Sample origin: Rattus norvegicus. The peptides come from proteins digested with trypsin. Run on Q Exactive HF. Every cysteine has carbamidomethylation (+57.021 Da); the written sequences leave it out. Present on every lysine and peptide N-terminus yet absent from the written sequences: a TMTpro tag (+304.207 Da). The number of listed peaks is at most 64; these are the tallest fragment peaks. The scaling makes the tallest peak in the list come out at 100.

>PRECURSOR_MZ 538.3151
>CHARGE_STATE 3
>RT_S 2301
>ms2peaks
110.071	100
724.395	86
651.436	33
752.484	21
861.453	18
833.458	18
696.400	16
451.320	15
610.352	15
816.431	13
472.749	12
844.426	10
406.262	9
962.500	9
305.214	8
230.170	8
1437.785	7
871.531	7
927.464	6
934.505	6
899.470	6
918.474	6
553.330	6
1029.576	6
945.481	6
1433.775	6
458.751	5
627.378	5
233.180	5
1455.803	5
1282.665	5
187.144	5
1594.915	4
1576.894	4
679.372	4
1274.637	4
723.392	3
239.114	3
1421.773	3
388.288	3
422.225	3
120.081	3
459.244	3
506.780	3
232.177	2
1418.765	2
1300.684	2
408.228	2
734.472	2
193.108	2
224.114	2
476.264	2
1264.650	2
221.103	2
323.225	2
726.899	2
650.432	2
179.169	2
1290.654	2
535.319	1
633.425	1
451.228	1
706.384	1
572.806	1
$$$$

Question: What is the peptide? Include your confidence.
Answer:
1. TFGNHTLSK - high

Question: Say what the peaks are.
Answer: 110.071: Imm-H, 724.395: b4, 651.436: y3, 752.484: y4, 861.453: b5, 833.458: a5, 696.400: a4, 451.320: y1, 610.352: b3, 472.749: b6-H2O++, 844.426: b5-NH3, 406.262: b1, 962.500: b6, 305.214: cleaved tag, 871.531: y5-H2O, 934.505: a6, 553.330: b2, 945.481: b6-NH3, 239.114: internal HT, 422.225: b5-H2O++, 120.081: Imm-F, 734.472: y4-H2O, 221.103: internal HT-H2O, 535.319: b2-H2O, 633.425: y3-H2O, 706.384: b4-H2O, 572.806: b8-H2O++

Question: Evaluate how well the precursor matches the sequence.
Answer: Computed m/z 538.3149, giving +0.3 ppm error.

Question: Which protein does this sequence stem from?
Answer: Oxidation resistance protein 1 (Oxr1, Q4V8B0), residues 816 to 824.